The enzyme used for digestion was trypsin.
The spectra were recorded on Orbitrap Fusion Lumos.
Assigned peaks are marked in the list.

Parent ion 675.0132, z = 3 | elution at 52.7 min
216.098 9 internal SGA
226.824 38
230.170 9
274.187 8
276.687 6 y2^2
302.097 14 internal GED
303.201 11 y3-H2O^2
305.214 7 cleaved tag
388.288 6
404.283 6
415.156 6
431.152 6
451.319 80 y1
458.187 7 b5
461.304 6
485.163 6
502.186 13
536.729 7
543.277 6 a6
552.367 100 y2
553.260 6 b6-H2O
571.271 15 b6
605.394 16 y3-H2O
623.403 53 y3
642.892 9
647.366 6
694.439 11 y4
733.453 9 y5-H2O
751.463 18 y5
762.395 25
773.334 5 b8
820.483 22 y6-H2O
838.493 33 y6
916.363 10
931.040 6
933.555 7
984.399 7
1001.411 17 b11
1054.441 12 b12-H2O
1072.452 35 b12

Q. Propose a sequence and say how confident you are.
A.
1) GVGEDISDGGNAISGAATK[+304.2071]: very strong, 99%

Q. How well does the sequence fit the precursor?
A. Error in ppm: -0.6 (calculated m/z 675.0136).

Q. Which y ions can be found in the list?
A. y1, y2, y3, y4, y5 and y6.